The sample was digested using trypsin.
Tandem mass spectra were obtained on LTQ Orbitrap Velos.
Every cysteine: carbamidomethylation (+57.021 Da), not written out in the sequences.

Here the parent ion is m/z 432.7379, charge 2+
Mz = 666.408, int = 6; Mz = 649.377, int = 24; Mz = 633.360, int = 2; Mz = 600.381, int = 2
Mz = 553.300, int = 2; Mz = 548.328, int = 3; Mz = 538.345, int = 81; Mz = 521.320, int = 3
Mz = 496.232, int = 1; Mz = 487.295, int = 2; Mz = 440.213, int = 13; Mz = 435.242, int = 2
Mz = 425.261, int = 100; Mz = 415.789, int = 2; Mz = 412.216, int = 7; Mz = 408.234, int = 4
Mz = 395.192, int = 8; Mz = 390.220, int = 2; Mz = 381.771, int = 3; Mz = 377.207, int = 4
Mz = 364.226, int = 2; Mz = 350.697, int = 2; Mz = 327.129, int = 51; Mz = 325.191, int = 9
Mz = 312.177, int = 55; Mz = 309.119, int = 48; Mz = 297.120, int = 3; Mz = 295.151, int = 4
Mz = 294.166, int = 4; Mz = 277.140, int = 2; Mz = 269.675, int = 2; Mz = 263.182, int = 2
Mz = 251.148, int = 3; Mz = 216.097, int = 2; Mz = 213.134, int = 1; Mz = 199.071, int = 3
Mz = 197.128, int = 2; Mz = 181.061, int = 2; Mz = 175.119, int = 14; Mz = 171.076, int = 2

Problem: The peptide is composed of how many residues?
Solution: It contains 7 residues.

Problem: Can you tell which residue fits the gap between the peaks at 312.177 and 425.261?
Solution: A difference of 113.084 is observed; it matches leucine or isoleucine (L/I), residue mass 113.084.

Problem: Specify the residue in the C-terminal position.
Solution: Arginine, written R.

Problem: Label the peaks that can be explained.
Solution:
y1 +R: 175.12
y2 +H: 312.18
y3 +L: 425.26
y4 +L: 538.35
y4²⁺: 269.68
y5 +Q: 666.41
b2 +(pyro)-QS: 199.07
b3 +Q: 327.13
b4 +L: 440.21
b5 +L: 553.30
y2-H2O: 294.17
y2-NH3: 295.15
y3-NH3: 408.23
y4-NH3: 521.32
y5-NH3: 649.38
y5-NH3²⁺: 325.19
b2-H2O: 181.06
b3-H2O: 309.12
a2: 171.08
a4: 412.22
int SQ: 216.10
int LH: 251.15

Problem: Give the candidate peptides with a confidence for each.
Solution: (pyro)-QSQLLHR (confidence 99%)